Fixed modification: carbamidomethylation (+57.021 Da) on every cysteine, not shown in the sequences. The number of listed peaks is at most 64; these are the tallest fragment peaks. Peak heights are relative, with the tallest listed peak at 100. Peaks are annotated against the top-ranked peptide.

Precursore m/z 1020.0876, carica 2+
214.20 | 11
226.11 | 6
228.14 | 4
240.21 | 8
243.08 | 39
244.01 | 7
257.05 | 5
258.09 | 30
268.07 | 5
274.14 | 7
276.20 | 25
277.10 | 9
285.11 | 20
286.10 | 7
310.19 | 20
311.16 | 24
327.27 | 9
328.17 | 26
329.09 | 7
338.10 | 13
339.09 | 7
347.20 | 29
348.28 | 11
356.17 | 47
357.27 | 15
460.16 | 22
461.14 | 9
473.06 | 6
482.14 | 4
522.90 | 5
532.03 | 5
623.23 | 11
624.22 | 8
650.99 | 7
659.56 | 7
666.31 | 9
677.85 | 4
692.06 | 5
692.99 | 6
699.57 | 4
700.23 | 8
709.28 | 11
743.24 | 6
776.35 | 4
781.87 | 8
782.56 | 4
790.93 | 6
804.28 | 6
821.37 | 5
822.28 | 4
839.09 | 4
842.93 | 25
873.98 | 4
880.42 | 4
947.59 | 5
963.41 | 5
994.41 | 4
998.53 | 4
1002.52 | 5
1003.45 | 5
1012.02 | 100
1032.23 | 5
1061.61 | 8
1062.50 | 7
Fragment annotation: 276.20 (y(2) +EK), 347.20 (y(3) +A), 460.16 (y(4) +L), 623.23 (y(5) +Y), 880.42 (y(8) +GTV), 842.93 (y(15) 2+), 243.08 (b(3) +QGG), 356.17 (b(4) +I), 821.37 (b(8)), 258.09 (y(2)-H2O), 226.11 (b(3)-NH3), 338.10 (b(4)-H2O), 328.17 (a(4)), 1012.02 (parent-NH3 2+), 357.27 (b(4) iso1), 461.14 (y(4) iso1)
Plausible peptides:
1. QGGIPVIRPLQGTVYLAEK [0.99]
Precursor error: +1.5 ppm | Share of listed intensity explained: 54% | Observed mass: 2038.161 Da

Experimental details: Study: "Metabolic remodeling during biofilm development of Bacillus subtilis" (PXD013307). Taxonomy: Bacillus subtilis subsp. subtilis NCIB 3610 = ATCC 6051 = DSM 10. Peptides were generated by digestion with trypsin. Frag. method: HCD. The fragment scans are low resolution (about ±0.5 m/z).